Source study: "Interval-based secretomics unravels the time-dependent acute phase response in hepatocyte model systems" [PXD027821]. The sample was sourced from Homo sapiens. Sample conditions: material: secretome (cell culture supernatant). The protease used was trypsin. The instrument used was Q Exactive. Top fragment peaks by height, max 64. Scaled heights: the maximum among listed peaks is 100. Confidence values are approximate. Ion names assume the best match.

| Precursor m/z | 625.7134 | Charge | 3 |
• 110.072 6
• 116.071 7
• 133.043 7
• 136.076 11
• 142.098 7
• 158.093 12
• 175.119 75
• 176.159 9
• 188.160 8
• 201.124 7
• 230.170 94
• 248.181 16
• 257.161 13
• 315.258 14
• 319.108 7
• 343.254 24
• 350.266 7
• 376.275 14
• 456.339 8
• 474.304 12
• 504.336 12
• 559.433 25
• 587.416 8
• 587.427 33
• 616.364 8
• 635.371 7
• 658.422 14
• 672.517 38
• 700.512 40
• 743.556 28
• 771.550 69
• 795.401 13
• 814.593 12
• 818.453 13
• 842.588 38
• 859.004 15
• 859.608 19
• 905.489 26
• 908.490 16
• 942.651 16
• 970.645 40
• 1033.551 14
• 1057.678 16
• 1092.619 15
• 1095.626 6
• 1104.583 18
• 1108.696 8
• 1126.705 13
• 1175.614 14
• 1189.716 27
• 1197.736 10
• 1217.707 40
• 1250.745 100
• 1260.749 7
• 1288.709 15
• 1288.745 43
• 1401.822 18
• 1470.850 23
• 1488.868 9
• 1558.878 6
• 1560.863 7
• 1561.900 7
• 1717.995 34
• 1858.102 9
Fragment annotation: imm(C(cam)) (133.04), y1-NH3+ (158.09), y1+ (175.12), LS internal (201.12), cleaved tag (230.17), y2-NH3+ (257.16), SC[+57.0215]A internal (319.11), y4+ (474.30), a1+ (559.43), b1+ (587.43), y6+ (658.42), a2+ (672.52), b2+ (700.51), a3+ (743.56), b3+ (771.55), a4+ (814.59), y7+ (818.45), b4+ (842.59), y8+ (905.49), a5+ (942.65), b5+ (970.65), y9+ (1033.55), b6+ (1057.68), y10+ (1104.58), y11+ (1175.61), a7+ (1189.72), b7+ (1217.71), a8+ (1260.75), y12+ (1288.71), b8+ (1288.75), b9+ (1401.82), b10-H2O+ (1470.85), b10+ (1488.87)
Best candidate: [+229.1629]-K[+229.1629]LAAQSC[+57.0215]ALSLVR
Chance of being right: 99%
Mods: a TMT 6/10/11-plex tag on the N-terminus, a TMT 6/10/11-plex tag on K1 and carbamidomethylation on C7
Molecular formula: C76[13C]8H149N21[15N]2O22S
Calculated mass: 1874.1177 Da
Share of listed intensity explained: 66%
Bonds covered: 11 of 12
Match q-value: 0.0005
Measured neutral mass: 1874.118 Da
Order taken from the database: L11-V12